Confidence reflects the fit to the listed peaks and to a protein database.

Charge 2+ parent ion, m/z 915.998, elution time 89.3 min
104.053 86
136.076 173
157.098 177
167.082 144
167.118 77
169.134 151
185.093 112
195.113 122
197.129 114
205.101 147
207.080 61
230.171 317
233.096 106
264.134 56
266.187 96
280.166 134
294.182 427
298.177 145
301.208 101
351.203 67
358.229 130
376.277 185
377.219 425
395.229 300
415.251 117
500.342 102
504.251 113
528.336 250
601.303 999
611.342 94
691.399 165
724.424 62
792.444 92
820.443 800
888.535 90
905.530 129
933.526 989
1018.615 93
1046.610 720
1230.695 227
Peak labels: 601.303 (y6) | 933.526 (b6) | 820.443 (b5) | 1046.610 (b7) | 294.182 (internal-PPV) | 230.171 (whole tag) | 395.229 (internal-LPSP) | 528.336 (b3) | 1230.695 (b9) | 157.098 (internal-PS-CO) | 136.076 (immonium Y) | 691.399 (b4) | 169.134 (internal-PV-CO) | 205.101 (internal-TM-CO) | 298.177 (internal-LPS) | 167.082 (internal-PS-H2O) | 280.166 (internal-LPS-H2O) | 358.229 (b1) | 905.530 (a6) | 195.113 (internal-PP) | 415.251 (b2) | 197.129 (internal-PV) | 504.251 (y5) | 185.093 (internal-PS) | 233.096 (internal-TM) | 500.342 (a3) | 1018.615 (a7) | 792.444 (a5) | 104.053 (immonium M) | 167.118 (internal-PP-CO) | 207.080 (y2)
Interpretation: [TMT6plex]-QGLYELLPSPPVTMG
Certainty: confident
Mods: a TMT 6/10/11-plex tag on the N-terminus | Molecular formula: C81[13C]4H136N17[15N]O24S | Monoisotopic mass: 1829.9800 Da | Explained intensity: 87% | Cleavages seen: 10 of 14 | From protein: Vesicle amine transport 1 (VAT1, I3KHF1) | Position in protein: 141-155 | Neutral mass: 1829.981 Da | Termini: one end was not made by the enzyme | Order taken from the database: P8-S9, P11-T13, M14-G15

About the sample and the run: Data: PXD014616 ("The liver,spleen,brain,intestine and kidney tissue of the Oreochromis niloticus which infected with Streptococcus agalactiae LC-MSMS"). The sample material stems from Oreochromis niloticus niloticus. Recorded for this sample: fraction: 5. For digestion, trypsin was used. Measured on Q Exactive (HCD).